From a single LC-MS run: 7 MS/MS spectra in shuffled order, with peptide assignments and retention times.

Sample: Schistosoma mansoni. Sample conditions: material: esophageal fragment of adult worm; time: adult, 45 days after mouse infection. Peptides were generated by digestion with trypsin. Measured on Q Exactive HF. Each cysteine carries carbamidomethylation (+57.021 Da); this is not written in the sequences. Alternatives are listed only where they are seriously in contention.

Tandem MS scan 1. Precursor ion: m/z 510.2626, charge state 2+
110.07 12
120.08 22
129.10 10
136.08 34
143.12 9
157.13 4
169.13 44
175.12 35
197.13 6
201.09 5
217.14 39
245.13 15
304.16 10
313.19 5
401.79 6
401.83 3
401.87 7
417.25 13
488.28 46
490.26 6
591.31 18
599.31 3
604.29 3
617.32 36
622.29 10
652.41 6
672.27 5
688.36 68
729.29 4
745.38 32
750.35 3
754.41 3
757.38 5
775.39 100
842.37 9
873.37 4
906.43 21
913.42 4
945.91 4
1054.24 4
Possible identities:
- IMSPTSLDR [0.99]
Labelled peaks:
110.07 12 ?
120.08 22 ?
129.10 10 ?
136.08 34 ?
143.12 9 ?
157.13 4 ?
169.13 44 ?
175.12 35 y1
197.13 6 ?
201.09 5 ?
217.14 39 a2
245.13 15 b2
304.16 10 ?
313.19 5 ?
401.79 6 ?
401.83 3 ?
401.87 7 ?
417.25 13 ?
488.28 46 ?
490.26 6 y4
591.31 18 y5
599.31 3 ?
604.29 3 ?
617.32 36 ?
622.29 10 ?
652.41 6 ?
672.27 5 ?
688.36 68 y6
729.29 4 ?
745.38 32 ?
750.35 3 ?
754.41 3 ?
757.38 5 y7-18
775.39 100 y7
842.37 9 ?
873.37 4 ?
906.43 21 y8
913.42 4 ?
945.91 4 ?
1054.24 4 ?
Probably co-isolated: VGGHAAEYGAEALER, 3+, precursor 510.58. Ions: y2 304.16, y3 417.25, y4 488.28, y5 617.32, b7 622.29, y7 745.38, b9 842.37, b10 913.42
Recorded at 37.6 min

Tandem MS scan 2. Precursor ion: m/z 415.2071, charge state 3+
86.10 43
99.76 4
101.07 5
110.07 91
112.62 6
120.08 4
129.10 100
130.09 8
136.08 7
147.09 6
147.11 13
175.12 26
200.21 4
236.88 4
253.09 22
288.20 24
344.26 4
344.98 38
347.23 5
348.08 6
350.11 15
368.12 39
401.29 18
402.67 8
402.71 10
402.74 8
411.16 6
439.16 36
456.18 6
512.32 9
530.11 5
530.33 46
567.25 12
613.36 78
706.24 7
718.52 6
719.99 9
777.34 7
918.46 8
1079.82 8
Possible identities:
- HDDAKM[Oxidation]EIIR [0.99]
Labelled peaks:
86.10 43 imm(L/I)
99.76 4 ?
101.07 5 ?
110.07 91 imm(H)
112.62 6 ?
120.08 4 ?
129.10 100 ?
130.09 8 ?
136.08 7 ?
147.09 6 ?
147.11 13 ?
175.12 26 y1
200.21 4 ?
236.88 4 ?
253.09 22 b2
288.20 24 y2
344.26 4 ?
344.98 38 ?
347.23 5 ?
348.08 6 ?
350.11 15 b3-18
368.12 39 b3
401.29 18 y3
402.67 8 ?
402.71 10 ?
402.74 8 ?
411.16 6 a4
439.16 36 b4
456.18 6 ?
512.32 9 y4-18
530.11 5 ?
530.33 46 y4
567.25 12 b5
613.36 78 y5-64
706.24 7 ?
718.52 6 ?
719.99 9 ?
777.34 7 ?
918.46 8 ?
1079.82 8 ?
Recorded at 22.2 min

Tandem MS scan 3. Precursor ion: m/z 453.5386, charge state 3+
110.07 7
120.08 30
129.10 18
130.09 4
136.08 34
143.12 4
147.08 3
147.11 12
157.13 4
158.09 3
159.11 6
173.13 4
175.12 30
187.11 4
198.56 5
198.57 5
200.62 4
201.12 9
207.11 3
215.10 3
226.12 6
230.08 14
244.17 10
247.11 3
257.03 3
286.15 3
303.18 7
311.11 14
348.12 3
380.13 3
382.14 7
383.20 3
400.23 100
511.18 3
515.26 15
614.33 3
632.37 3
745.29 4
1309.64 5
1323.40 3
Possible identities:
- YM[Oxidation]AEFSVDPQR [0.99]
Labelled peaks:
110.07 7 ?
120.08 30 imm(F)
129.10 18 ?
130.09 4 ?
136.08 34 imm(Y)
143.12 4 ?
147.08 3 ?
147.11 12 ?
157.13 4 ?
158.09 3 y1-17
159.11 6 internal SV-28
173.13 4 ?
175.12 30 y1
187.11 4 internal SV
198.56 5 ?
198.57 5 ?
200.62 4 y3(2+)
201.12 9 ?
207.11 3 ?
215.10 3 internal VD
226.12 6 internal PQ
230.08 14 ?
244.17 10 ?
247.11 3 b2-64
257.03 3 ?
286.15 3 y2-17
303.18 7 y2
311.11 14 b2
348.12 3 internal M[Oxidation]AE
380.13 3 ?
382.14 7 b3
383.20 3 y3-17
400.23 100 y3
511.18 3 b4
515.26 15 y4
614.33 3 y5
632.37 3 ?
745.29 4 b6
1309.64 5 ?
1323.40 3 ?
Recorded at 42.9 min

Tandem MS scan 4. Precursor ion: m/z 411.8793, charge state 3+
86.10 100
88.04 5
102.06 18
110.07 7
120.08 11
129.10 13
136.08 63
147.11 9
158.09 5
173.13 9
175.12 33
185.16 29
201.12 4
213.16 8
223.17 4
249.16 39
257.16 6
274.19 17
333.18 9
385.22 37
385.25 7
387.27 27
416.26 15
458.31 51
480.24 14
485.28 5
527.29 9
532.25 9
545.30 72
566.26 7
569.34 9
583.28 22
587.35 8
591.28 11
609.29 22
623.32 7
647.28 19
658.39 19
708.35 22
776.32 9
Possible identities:
- RLDM[Oxidation]DEALVR [0.99]
Labelled peaks:
86.10 100 imm(L/I)
88.04 5 imm(D)
102.06 18 imm(E)
110.07 7 ?
120.08 11 ?
129.10 13 ?
136.08 63 ?
147.11 9 ?
158.09 5 y1-17
173.13 9 ?
175.12 33 y1
185.16 29 ?
201.12 4 ?
213.16 8 ?
223.17 4 ?
249.16 39 ?
257.16 6 y2-17
274.19 17 y2
333.18 9 ?
385.22 37 b3
385.25 7 ?
387.27 27 y3
416.26 15 ?
458.31 51 y4
480.24 14 ?
485.28 5 ?
527.29 9 ?
532.25 9 b4
545.30 72 ?
566.26 7 ?
569.34 9 y5-18
583.28 22 b5-64
587.35 8 y5
591.28 11 ?
609.29 22 ?
623.32 7 ?
647.28 19 b5
658.39 19 ?
708.35 22 ?
776.32 9 b6
Probably co-isolated: IVEFGEK, 2+, precursor 411.22. Ions: y1 147.11, b2 213.16, y3 333.18, y4 480.24, y5 609.29, y6 708.35
Recorded at 32.3 min

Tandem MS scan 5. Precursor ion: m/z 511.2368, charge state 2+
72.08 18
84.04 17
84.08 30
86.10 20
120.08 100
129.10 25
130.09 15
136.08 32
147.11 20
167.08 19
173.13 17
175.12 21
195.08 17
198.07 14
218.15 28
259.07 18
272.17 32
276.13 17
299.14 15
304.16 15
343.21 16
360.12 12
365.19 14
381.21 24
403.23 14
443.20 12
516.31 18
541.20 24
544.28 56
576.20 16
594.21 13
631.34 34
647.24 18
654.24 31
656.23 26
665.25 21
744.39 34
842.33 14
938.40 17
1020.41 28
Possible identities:
- AGDM[Oxidation]DLVER [0.90]
- EM[Oxidation]TVYYAK via the M+1 peak [0.10]
More than one peptide fits the precursor and some of the fragments.
Labelled peaks for the first candidate:
72.08 18 imm(V)
84.04 17 imm(E-18)
84.08 30 ?
86.10 20 imm(L/I)
120.08 100 ?
129.10 25 ?
130.09 15 ?
136.08 32 ?
147.11 20 ?
167.08 19 ?
173.13 17 ?
175.12 21 y1
195.08 17 ?
198.07 14 ?
218.15 28 ?
259.07 18 ?
272.17 32 ?
276.13 17 ?
299.14 15 ?
304.16 15 y2
343.21 16 ?
360.12 12 ?
365.19 14 ?
381.21 24 ?
403.23 14 y3
443.20 12 ?
516.31 18 y4
541.20 24 ?
544.28 56 ?
576.20 16 ?
594.21 13 ?
631.34 34 y5
647.24 18 ?
654.24 31 ?
656.23 26 ?
665.25 21 ?
744.39 34 ?
842.33 14 ?
938.40 17 ?
1020.41 28 ?
Recorded at 27.4 min

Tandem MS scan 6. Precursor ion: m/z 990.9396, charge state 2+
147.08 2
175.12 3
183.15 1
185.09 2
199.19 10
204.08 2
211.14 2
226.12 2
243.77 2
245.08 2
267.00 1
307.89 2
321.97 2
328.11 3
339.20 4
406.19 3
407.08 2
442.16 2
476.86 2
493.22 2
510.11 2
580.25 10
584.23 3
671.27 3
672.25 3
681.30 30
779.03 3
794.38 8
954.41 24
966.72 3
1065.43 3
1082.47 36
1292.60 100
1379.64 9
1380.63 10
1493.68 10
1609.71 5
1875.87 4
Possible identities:
- AATEDNSPIQCITSSCAR [0.99]
Labelled peaks:
147.08 2 ?
175.12 3 y1
183.15 1 internal PI-28
185.09 2 internal SP
199.19 10 ?
204.08 2 ?
211.14 2 internal PI
226.12 2 b3-18
243.77 2 ?
245.08 2 internal ED
267.00 1 ?
307.89 2 ?
321.97 2 ?
328.11 3 ?
339.20 4 internal PIQ
406.19 3 y3
407.08 2 ?
442.16 2 ?
476.86 2 ?
493.22 2 y4
510.11 2 ?
580.25 10 y5
584.23 3 b6-18
671.27 3 b7-18
672.25 3 b7-17
681.30 30 y6
779.03 3 ?
794.38 8 y7
954.41 24 y8
966.72 3 ?
1065.43 3 ?
1082.47 36 y9
1292.60 100 y11
1379.64 9 y12
1380.63 10 y12 iso1
1493.68 10 y13
1609.71 5 ?
1875.87 4 ?
Recorded at 44.5 min

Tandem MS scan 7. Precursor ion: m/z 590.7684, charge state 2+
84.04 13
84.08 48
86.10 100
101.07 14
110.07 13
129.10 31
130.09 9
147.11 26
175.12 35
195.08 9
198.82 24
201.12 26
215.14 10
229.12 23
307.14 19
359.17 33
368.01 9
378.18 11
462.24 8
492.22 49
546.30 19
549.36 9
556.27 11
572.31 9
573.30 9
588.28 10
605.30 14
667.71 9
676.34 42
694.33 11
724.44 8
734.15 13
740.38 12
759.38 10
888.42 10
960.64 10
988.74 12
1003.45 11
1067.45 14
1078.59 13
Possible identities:
- LDEM[Oxidation]AINACK [0.99]
Labelled peaks:
84.04 13 imm(E-18)
84.08 48 imm(K-17)
86.10 100 imm(L/I)
101.07 14 ?
110.07 13 ?
129.10 31 y1-18
130.09 9 y1-17
147.11 26 y1
175.12 35 ?
195.08 9 ?
198.82 24 ?
201.12 26 a2
215.14 10 ?
229.12 23 b2
307.14 19 y2
359.17 33 ?
368.01 9 ?
378.18 11 y3
462.24 8 ?
492.22 49 y4
546.30 19 ?
549.36 9 ?
556.27 11 ?
572.31 9 ?
573.30 9 ?
588.28 10 y5-17
605.30 14 y5
667.71 9 ?
676.34 42 y6
694.33 11 ?
724.44 8 ?
734.15 13 ?
740.38 12 ?
759.38 10 y7-64
888.42 10 y8-64
960.64 10 ?
988.74 12 ?
1003.45 11 y9-64
1067.45 14 y9
1078.59 13 ?
Recorded at 29.6 min